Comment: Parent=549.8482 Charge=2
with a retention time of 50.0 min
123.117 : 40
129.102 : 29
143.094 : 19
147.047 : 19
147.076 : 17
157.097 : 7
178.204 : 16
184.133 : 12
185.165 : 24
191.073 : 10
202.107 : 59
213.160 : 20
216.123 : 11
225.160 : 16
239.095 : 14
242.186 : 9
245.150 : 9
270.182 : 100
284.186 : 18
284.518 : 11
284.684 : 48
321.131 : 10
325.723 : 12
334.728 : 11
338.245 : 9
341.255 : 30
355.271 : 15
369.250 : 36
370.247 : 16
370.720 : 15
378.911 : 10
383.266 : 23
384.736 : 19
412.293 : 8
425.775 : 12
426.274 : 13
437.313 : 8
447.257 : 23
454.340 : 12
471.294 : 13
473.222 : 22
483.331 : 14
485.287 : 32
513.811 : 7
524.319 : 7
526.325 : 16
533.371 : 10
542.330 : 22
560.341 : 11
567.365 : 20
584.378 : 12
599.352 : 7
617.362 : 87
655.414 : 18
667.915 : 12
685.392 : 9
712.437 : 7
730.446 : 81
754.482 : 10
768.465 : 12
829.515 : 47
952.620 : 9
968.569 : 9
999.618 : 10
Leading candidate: VGIVLGLKATAG [very high, 99%]
Modifications: none; Chemical formula: C50H91N13O14; Share of listed intensity explained: 45%; Bond coverage: 8 of 11; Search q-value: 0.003; Neutral mass: 1097.682 Da; Order not fixed by the main ion series: K8-T10, A11-G12
Assignments: y(2) = 147.076, y(5) = 447.257, y(6) = 560.341, y(7) = 617.362, y(8) = 730.446, y(9) = 829.515, y(11) = 999.618, b(2) = 157.097, b(3) = 270.182, b(4) = 369.250, b(10) = 952.620, y(6)-H2O = 542.330, y(7)-H2O = 599.352, y(8)-H2O = 712.437, a(2) = 129.102, a(3) = 242.186, a(4) = 341.255, int GLKA = 370.247, int GIVL = 383.266, int LGLK = 412.293

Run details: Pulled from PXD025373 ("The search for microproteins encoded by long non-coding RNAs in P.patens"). Species: Physcomitrium patens. Sample details: material: gametophore; extract: endogenous peptides. Digestion protocol: none (no protease). The peptide ions were fragmented by HCD; the mass spectrometer was Q Exactive HF.